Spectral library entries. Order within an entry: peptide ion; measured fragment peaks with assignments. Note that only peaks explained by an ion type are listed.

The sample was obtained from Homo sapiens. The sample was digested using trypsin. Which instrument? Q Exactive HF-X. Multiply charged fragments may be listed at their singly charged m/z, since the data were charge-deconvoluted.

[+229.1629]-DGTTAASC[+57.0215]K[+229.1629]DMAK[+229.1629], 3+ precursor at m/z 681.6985
230.170 130 cleaved tag
345.197 44 b1
376.275 49 y1
447.312 24 y2
578.353 61 y3
604.314 15 b4
675.351 29 b5
693.380 20 y4
746.389 16 b6
1297.702 34 y7
1368.737 31 y8
1439.777 20 y9
1465.734 89 b10
1540.821 22 y10
1596.775 17 b11
1667.811 18 b12
1698.892 49 y12
2043.080 999 prec
Confidence: 0.99

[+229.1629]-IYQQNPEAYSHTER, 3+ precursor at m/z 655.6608
101.071 318 imm(Q)
110.071 275 imm(H)
136.076 310 imm(Y)
175.119 479 y1
199.108 258 int. PE-CO
225.098 102 int. SH
227.103 275 int. PE
230.170 688 cleaved tag
298.140 125 int. PEA
315.259 229 a1
343.254 690 b1
405.208 170 y3
506.318 999 b2
606.382 223 a3
629.300 346 y5
634.376 990 b3
762.435 552 b4
792.363 355 y6
848.484 101 a5
863.400 764 y7
876.477 493 b5
992.442 272 y8
1085.541 163 b7-NH3
1089.496 881 y9
Confidence: 0.99